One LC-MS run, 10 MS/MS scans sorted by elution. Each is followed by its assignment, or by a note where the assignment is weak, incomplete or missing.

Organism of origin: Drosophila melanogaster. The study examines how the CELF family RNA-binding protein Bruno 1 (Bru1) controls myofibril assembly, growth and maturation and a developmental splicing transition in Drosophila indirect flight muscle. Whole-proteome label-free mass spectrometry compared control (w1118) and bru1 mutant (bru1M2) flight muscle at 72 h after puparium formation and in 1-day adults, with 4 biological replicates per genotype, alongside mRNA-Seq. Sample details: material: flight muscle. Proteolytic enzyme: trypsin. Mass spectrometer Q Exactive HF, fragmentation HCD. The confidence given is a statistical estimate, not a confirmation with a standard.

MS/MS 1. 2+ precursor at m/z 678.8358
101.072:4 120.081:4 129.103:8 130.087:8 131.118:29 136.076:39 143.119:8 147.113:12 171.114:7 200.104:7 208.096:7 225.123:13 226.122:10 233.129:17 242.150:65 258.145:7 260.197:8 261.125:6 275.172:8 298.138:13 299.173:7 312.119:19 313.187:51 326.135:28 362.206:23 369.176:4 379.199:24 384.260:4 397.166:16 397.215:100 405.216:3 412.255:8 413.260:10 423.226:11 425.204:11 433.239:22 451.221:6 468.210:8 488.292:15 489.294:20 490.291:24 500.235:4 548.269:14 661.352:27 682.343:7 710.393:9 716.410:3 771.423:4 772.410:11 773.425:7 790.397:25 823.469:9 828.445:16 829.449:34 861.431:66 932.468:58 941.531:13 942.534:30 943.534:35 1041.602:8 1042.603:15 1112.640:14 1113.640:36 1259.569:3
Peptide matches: {"VD[Dehydrated]DLAAELDASQK": 0.45, "VDD[Dehydrated]LAAELDASQK": 0.45}
Fragment matches (top candidate): Q immonium 101.07, y1-H2O+ 129.10, y1-NH3+ 130.09, y1+ 147.11, y2-NH3+ 258.15, y2+ 275.17, b3+ 312.12, internal D[Dehydrated]DL 326.14, y3+ 362.21, b4+ 425.20, y4+ 433.24, y5+ 548.27, y6+ 661.35, y7+ 790.40, y8+ 861.43, y9+ 932.47

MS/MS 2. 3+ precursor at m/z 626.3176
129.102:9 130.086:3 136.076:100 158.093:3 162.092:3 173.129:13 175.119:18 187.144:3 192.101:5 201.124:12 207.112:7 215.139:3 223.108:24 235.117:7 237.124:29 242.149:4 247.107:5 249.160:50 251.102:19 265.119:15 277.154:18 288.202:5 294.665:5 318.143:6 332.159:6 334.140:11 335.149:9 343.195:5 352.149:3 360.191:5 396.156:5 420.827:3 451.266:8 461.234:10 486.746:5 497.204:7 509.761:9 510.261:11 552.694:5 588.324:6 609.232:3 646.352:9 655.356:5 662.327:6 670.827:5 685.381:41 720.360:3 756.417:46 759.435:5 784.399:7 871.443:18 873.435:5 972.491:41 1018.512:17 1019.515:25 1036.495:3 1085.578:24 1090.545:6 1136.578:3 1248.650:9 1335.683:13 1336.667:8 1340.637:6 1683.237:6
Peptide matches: {"IYTYSYLTDAPHYLR via the M+1 peak": 0.99}
Calculated mass: 1874.9203 Da
Fragment matches: Y immonium 136.08, y1-NH3+ 158.09, y1+ 175.12, internal LT-CO 187.14, internal LT 215.14, internal YS-CO 223.11, internal PH 235.12, internal YT-CO 237.12, internal YT-H2O 247.11, a2+ 249.16, internal YS 251.10, internal YT 265.12, b2+ 277.15, y2+ 288.20, y4++ 294.67, internal TYS-H2O 334.14, y5++ 343.20, internal TYS 352.15, b3-H2O+ 360.19, y3+ 451.27, y8++ 486.75, y4+ 588.32, y5+ 685.38, y6+ 756.42, y7+ 871.44, y8+ 972.49, y9+ 1085.58, y10+ 1248.65, y11+ 1335.68

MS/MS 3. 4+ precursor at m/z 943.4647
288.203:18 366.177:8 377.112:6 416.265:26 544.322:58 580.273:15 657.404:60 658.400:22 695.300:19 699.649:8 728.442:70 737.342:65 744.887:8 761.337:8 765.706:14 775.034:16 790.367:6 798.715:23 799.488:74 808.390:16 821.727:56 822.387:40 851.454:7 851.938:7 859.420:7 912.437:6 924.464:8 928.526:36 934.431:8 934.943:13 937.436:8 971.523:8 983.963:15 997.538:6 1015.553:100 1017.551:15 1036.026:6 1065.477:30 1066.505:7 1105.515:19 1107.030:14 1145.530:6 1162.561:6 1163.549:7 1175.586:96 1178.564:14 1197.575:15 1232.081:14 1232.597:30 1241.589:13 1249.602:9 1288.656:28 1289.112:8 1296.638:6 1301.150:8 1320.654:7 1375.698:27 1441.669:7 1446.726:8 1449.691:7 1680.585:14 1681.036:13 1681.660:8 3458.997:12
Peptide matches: {"LHDDVDLEQIAAESHGHVGADLASLC[Carbamidomethyl]SEAALQQIR via the M+2 peak": 0.99}
Calculated mass: 3767.8173 Da
Fragment matches: y2+ 288.20, b3+ 366.18, internal C[Carbamidomethyl]SE 377.11, y3+ 416.27, y4+ 544.32, b5+ 580.27, y5+ 657.40, b6+ 695.30, y6+ 728.44, b21+++ 737.34, b22+++ 775.03, b7-H2O+ 790.37, b23+++ 798.72, y7+ 799.49, b7+ 808.39, y8+ 928.53, b17++ 934.43, b8+ 937.44, b18++ 983.96, y9-H2O+ 997.54, y9+ 1015.55, b9+ 1065.48, b21++ 1105.52, y10+ 1175.59, b10+ 1178.56, b23++ 1197.58, b24-H2O++ 1232.08, b11-NH3+ 1232.60, b11+ 1249.60, y11+ 1288.66, b25-NH3++ 1289.11, b12+ 1320.65, y12+ 1375.70, y13+ 1446.73, b13+ 1449.69

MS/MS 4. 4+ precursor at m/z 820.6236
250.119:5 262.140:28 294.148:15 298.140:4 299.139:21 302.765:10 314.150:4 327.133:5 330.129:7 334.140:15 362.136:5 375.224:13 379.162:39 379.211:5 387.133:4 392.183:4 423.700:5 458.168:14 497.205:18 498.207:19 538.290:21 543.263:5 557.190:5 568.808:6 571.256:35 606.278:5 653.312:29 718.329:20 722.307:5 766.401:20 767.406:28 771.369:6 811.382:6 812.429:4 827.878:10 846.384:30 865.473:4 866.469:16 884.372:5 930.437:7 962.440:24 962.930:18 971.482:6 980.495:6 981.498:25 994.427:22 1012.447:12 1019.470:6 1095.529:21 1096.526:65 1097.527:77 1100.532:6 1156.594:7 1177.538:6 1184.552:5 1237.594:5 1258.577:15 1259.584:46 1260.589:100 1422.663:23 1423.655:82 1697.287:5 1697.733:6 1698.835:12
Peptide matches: {"C[Carbamidomethyl]PESLFQPSFLGMESC[Carbamidomethyl]GIHETVYNSIM[Oxidation]K via the M+2 peak": 0.85}
Calculated mass: 3276.4600 Da
Fragment matches: y2+ 294.15, b3+ 387.13, y6+ 771.37, y14++ 827.88, y8+ 971.48, y9+ 1100.53, y10+ 1237.59

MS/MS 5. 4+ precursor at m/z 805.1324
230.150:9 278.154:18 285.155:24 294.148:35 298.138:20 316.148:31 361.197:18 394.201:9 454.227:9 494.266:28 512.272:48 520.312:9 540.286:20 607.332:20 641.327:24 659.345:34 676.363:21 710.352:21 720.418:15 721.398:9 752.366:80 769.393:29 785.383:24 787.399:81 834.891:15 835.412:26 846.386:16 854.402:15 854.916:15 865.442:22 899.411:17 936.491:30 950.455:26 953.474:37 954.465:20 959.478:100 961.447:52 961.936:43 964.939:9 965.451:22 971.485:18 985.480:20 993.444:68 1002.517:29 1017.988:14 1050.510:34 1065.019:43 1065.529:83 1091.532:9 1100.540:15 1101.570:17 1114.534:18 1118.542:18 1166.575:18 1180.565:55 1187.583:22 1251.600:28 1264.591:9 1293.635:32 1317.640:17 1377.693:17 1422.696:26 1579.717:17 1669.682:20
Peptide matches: {"TPEALFQPSFLGMESC[Carbamidomethyl]GIHETVYQSIM[Oxidation]K via the M+1 peak": 0.95}
Calculated mass: 3215.4977 Da; Protein: Actin, larval muscle (Act79B, P02574)
Fragment matches: y2-CH4SO+ 230.15, y2+ 294.15, internal PEA 298.14, y4+ 494.27, b5+ 512.27, b6-H2O+ 641.33, b6+ 659.35, b7-H2O+ 769.39, y6+ 785.38, b7+ 787.40, y14++ 834.89, y15++ 899.41, b9-H2O+ 953.47, b9-NH3+ 954.47, y17-CH4SO++ 961.45, y16++ 964.94, b9+ 971.49, y17++ 993.44, b10-H2O+ 1100.54, y9+ 1114.53, b10+ 1118.54, y10+ 1251.60

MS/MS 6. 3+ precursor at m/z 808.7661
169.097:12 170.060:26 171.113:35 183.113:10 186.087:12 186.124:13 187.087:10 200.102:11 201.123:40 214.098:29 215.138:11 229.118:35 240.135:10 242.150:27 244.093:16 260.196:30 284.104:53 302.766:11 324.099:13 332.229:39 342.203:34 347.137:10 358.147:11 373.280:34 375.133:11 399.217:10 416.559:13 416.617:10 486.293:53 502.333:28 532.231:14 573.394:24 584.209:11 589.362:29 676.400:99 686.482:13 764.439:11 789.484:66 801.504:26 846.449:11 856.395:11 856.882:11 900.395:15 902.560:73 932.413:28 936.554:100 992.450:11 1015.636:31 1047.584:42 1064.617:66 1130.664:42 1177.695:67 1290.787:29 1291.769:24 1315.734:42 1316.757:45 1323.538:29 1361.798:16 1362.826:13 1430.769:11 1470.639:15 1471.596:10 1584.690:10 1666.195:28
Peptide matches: {"VAM[Oxidation]QDATAQMALLQFISSGLK[Carbamidomethyl]K": 0.20, "VAM[Oxidation]QDATAQMALLQFISSGLKK[Carbamidomethyl]": 0.10, "VAMQDATAQM[Oxidation]ALLQFISSGLK[Carbamidomethyl]K": 0.10}
Fragment matches (top candidate): b2+ 171.11, y2+ 332.23, internal AM[Oxidation]Q 347.14, y4+ 502.33, y5+ 589.36, y6+ 676.40, y7+ 789.48, b9+ 932.41, y8+ 936.55, y9-NH3+ 1047.58, y9+ 1064.62, y10+ 1177.70, y11+ 1290.79, y12+ 1361.80

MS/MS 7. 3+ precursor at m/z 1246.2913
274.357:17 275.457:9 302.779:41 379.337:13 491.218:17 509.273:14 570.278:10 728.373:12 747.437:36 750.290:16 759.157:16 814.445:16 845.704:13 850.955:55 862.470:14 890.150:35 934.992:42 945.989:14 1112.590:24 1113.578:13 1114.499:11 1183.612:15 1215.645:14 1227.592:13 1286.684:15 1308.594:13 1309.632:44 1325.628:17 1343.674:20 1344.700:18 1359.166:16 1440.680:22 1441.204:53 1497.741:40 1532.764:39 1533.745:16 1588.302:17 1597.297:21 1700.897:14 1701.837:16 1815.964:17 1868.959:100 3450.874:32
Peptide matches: {"GSITSVQAIYVPADDLTDPAPATTFAHLDATTVLSR, carrying a sodium ion in place of a proton (+21.982 Da) at an undetermined site": 0.40}
Fragment matches: y7+ 747.44, y16++ 850.96, y8+ 862.47, y18++ 934.99, y10+ 1112.59, y25++ 1309.63, y26++ 1359.17, y27++ 1440.68, y29++ 1532.76, y30-NH3++ 1588.30, y16+ 1700.90, y18+ 1868.96

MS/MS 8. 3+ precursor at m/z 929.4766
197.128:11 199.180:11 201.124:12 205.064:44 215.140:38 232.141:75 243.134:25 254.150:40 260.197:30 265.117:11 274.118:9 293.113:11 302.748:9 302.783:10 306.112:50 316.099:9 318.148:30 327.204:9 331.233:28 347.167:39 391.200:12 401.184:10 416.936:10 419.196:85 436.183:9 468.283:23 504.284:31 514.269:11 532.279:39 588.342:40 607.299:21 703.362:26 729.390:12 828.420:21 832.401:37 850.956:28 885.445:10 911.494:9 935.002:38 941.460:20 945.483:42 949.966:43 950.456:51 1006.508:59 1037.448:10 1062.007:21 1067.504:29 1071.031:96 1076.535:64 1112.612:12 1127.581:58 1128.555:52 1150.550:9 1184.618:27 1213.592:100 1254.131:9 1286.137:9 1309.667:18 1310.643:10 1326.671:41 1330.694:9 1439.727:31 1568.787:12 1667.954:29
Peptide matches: {"ITGM[Oxidation]LLEIENSELLHMIEDQEALK via the M+1 peak": 0.99}
Calculated mass: 2784.3925 Da; Protein: Polyadenylate-binding protein (pAbp, P21187)
Fragment matches: b2-H2O+ 197.13, internal GM[Oxidation] 205.06, b2+ 215.14, internal LE 243.13, b3-H2O+ 254.15, y2+ 260.20, internal TGM[Oxidation] 306.11, internal GM[Oxidation]L 318.15, y3+ 331.23, a4+ 391.20, b4-H2O+ 401.18, b4+ 419.20, b5-CH4SO+ 468.28, a5+ 504.28, b5-H2O+ 514.27, b5+ 532.28, y5+ 588.34, y10++ 607.30, y6+ 703.36, y14++ 828.42, y7+ 832.40, y15++ 885.45, y16-NH3++ 941.46, y8+ 945.48, y16++ 949.97, y17++ 1006.51, y18-H2O++ 1062.01, y18++ 1071.03, y9+ 1076.54, y19++ 1127.58, y10+ 1213.59, y22++ 1286.14, y11-NH3+ 1309.67, y11+ 1326.67, y13+ 1568.79

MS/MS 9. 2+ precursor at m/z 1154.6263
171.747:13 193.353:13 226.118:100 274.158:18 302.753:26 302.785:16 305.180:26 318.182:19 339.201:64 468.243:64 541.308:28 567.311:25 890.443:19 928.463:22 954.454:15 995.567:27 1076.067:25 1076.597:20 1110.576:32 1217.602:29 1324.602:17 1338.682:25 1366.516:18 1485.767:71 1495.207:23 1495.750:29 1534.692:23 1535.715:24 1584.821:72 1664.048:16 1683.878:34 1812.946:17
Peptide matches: {"GVPQIEVVFDIDANGIVHVSAK via the M+1 peak": 0.90}
Calculated mass: 2306.2270 Da; Protein: Heat shock 70 kDa protein cognate 5 (Hsc70-5, P29845)
Fragment matches: y3+ 305.18, internal PQI 339.20, internal PQIE 468.24, y5+ 541.31, internal PQIEV 567.31, y10+ 995.57, y20++ 1076.07, y11+ 1110.58, y13+ 1338.68, y14+ 1485.77, y15+ 1584.82, y16+ 1683.88, y17+ 1812.95

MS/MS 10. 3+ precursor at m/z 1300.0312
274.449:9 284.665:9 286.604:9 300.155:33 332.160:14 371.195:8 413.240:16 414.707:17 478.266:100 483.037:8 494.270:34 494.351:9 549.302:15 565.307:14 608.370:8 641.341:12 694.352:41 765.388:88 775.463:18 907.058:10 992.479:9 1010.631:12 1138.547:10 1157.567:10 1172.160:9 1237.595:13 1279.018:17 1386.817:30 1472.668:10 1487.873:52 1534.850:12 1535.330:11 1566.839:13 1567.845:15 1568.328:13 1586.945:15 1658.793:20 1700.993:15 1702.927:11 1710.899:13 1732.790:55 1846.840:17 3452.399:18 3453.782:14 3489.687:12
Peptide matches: {"TAAIHAEAPEFVQM[Oxidation]SVEQEILVTGIKVVDLLAPYAK via the M+1 peak": 0.90}
Calculated mass: 3896.0645 Da; Protein: ATP synthase subunit beta, mitochondrial (ATPsynbeta, Q05825)
Fragment matches: internal APY 332.16, internal DLLA 413.24, y4+ 478.27, b5+ 494.27, y5+ 549.30, b6+ 565.31, b7+ 694.35, b8+ 765.39, y7+ 775.46, y17++ 907.06, b11+ 1138.55, y13+ 1386.82, y14+ 1487.87, y28-CH4SO++ 1534.85, y28++ 1566.84, y15+ 1586.95